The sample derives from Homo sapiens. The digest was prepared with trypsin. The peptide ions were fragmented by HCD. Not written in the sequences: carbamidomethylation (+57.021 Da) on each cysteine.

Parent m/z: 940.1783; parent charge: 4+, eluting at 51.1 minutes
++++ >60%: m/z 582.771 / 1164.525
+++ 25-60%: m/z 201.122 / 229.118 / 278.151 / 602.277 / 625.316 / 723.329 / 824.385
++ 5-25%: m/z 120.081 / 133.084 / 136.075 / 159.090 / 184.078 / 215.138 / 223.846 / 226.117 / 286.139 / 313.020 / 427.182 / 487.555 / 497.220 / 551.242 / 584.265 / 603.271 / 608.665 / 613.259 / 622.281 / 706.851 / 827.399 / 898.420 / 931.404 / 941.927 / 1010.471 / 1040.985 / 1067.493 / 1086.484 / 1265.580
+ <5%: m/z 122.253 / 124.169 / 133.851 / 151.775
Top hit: DLGSQTPQALTFNDGMSEVKDEQTPGWTTAASDMK isolated at M+1
ID confidence: fairly high, 90%
PTMs: none
Formula: C158H246N42O60S2
Calculated mass: 3755.6931 Da
Share of listed intensity explained: 76%
Bonds covered: 15 of 34
Source protein: Zinc finger and BTB domain-containing protein 14 (ZBTB14, O43829)
Protein positions: 230-264
Stretches of unproven order: D1-L2, S4-T6, P7-Q8, L10-M16, S17-Q23, A31-D33, M34-K35
Fragment ions: y2 = 278.15, y5 = 551.24, y6 = 622.28, y7 = 723.33, y8 = 824.39, y9 = 1010.47, y10 = 1067.49, y11 = 1164.53, y11²⁺ = 582.77, y12 = 1265.58, y19²⁺ = 1040.99, b2 = 229.12, b3 = 286.14, b6 = 602.28, b8 = 827.40, b9 = 898.42, y9-NH3²⁺ = 497.22, b6-H2O = 584.27, a2 = 201.12, int LT = 215.14, int PQ = 226.12, F immonium = 120.08, W immonium = 159.09